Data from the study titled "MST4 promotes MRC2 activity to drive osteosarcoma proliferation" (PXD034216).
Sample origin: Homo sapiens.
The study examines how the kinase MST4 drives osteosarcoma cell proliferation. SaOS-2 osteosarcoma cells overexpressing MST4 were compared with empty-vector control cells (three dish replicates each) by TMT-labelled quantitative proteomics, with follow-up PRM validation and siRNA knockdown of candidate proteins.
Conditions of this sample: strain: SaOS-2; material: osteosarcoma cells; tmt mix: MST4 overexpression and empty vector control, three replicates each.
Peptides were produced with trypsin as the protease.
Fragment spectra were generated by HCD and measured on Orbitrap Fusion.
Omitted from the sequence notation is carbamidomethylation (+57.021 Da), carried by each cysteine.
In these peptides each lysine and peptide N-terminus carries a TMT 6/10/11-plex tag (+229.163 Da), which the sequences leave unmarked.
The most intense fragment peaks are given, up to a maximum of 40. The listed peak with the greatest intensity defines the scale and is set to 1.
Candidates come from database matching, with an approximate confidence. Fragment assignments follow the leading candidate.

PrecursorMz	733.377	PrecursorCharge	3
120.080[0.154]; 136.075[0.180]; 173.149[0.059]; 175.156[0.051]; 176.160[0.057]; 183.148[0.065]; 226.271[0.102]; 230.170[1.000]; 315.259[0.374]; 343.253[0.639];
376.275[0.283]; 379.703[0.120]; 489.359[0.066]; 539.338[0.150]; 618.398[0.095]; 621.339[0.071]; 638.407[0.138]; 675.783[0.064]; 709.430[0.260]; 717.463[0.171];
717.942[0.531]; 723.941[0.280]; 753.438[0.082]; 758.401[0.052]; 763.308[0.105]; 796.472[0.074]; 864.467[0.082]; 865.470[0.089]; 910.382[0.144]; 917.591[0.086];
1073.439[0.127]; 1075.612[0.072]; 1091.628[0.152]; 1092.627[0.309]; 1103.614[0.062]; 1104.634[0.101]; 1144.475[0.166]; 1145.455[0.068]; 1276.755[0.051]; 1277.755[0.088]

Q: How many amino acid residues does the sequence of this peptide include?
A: 14 amino acid residues.

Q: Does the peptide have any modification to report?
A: None to report.

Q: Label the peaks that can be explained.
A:
376.275: y1+
489.359: y2+
618.398: y3+
717.463: y4+
917.591: y6+
763.308: b4+
910.382: b5+
1073.439: b6+
1144.475: b7+
675.783: b9-H2O++
120.080: imm(F)
136.075: imm(Y)
230.170: whole tag

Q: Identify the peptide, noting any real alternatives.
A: EDECFYAHSLVELK [0.99]

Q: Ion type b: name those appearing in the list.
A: b4, b5, b6 and b7.